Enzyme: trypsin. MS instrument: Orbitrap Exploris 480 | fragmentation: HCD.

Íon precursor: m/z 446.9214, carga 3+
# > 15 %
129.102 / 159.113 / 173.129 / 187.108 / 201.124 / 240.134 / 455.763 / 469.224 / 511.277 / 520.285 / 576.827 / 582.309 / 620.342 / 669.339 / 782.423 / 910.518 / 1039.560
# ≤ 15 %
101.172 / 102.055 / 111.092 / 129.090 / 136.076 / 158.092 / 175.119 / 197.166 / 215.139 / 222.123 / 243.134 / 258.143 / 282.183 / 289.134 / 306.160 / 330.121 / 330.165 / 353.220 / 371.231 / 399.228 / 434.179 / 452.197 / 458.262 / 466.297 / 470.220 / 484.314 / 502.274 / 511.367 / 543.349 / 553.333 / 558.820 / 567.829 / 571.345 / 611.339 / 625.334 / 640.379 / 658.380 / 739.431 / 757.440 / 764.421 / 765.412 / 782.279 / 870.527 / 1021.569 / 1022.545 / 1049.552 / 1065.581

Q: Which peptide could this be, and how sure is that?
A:
1. VSLEKLSLYMR (confidence 99%)

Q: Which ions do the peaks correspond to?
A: 102.055: Imm-E | 136.076: Imm-Y | 158.092: y1-NH3 | 159.113: a2 | 173.129: internal SL-CO | 175.119: y1 | 187.108: b2 | 201.124: internal SL | 215.139: internal LE-CO | 240.134: internal EK-H2O | 243.134: internal LE | 258.143: internal EK | 282.183: b3-H2O | 289.134: y2-NH3 | 306.160: y2 | 330.165: internal SLE | 353.220: internal LEK-H2O | 371.231: internal LEK | 452.197: y3-NH3 | 455.763: y7 2+ | 458.262: internal SLEK | 469.224: y3 | 484.314: internal LEKL | 511.277: y8-H2O 2+ | 520.285: y8 2+ | 576.827: y9 2+ | 582.309: y4 | 611.339: y10-H2O 2+ | 620.342: y10 2+ | 669.339: y5 | 739.431: b7-H2O | 757.440: b7 | 782.423: y6 | 870.527: b8 | 910.518: y7 | 1039.560: y8

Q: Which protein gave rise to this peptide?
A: Uncharacterized protein (Amuc_1102, B2UR43), residues 35 to 45.

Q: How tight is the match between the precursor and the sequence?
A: Using the theoretical m/z of 446.9198, one obtains an error of +3.5 ppm.

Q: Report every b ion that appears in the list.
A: b2, b7 and b8.